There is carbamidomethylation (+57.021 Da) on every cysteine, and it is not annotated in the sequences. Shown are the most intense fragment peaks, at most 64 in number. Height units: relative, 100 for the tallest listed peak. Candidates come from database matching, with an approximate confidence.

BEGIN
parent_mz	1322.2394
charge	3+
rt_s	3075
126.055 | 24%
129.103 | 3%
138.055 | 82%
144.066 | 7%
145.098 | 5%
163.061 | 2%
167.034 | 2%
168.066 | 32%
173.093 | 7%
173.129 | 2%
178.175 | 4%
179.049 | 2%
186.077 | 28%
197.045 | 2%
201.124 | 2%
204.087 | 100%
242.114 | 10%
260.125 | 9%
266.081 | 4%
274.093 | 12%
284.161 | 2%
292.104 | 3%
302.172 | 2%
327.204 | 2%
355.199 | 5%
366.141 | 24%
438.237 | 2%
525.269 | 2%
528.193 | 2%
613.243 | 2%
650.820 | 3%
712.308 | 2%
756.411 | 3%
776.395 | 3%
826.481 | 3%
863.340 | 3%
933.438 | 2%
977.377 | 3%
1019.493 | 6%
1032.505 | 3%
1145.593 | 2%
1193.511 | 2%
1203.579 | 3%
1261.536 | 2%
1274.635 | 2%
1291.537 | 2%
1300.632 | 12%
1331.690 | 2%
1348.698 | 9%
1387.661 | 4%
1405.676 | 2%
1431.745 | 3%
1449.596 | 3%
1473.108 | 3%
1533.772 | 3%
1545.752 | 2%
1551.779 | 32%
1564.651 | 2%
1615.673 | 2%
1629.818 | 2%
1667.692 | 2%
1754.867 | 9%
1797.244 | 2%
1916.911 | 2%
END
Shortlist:
  TASLTSASSVDGSRPQPCAHSDSSEGMGQVNHTMEVSC (confidence 0.90)
Modified residues: only the fixed ones
Precursor error: +5.9 ppm
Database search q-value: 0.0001
Order taken from the database: T1-A2, L4-D11, G12-Q16, P17-E25, G26-M27, G28-V30, H32-V36
Interpreted peaks:
mz,ion
145.098,a2
173.093,b2
179.049,y1
242.114,b3-H2O
260.125,b3
266.081,y2
355.199,b4-H2O
863.340,y7
977.377,y8
1261.536,y11
1449.596,y13
1473.108,y27²⁺
1545.752,b16

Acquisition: Recorded for this sample: organism: Mus musculus; material: brain; treatment: untreated; extract: MAX glycopeptide enrichment. Cleavage enzyme: trypsin. The peptide ions were fragmented by HCD; the mass spectrometer was Orbitrap Fusion Lumos.